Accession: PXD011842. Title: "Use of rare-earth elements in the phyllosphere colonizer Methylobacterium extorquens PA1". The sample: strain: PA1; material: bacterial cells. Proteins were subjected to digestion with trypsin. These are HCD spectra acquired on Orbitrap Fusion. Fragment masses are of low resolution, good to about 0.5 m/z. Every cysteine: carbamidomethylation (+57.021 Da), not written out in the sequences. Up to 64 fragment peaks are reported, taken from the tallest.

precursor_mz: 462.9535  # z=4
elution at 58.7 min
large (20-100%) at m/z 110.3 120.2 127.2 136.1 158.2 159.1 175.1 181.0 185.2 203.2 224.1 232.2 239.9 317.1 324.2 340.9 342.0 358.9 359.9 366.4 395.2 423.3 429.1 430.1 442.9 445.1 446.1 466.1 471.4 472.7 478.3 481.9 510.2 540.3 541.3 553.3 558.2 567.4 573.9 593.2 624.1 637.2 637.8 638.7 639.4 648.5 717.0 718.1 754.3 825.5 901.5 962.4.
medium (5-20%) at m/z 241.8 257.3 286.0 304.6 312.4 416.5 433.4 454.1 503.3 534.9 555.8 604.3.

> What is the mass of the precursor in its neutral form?
1847.785 Da, calculated as (m/z − 1.00728) × 4.

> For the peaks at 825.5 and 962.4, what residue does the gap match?
With a residue mass of 137.1, histidine (H) matches the gap of 136.9.

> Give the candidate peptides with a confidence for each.
MVWHFWHADEDYGR [99%]

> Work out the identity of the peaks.
395.2 y3
481.9 y8^2
232.2 y2
203.2 a2
136.1 imm(Y)
717.0 y11^2
825.5 y7
639.4 y5
478.3 y11^3
510.2 y4
175.1 y1
754.3 y6
648.5 y10^2
120.2 imm(F)
962.4 y8

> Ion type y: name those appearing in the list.
y1, y2, y3, y4, y5, y6, y7, y8, y10 and y11.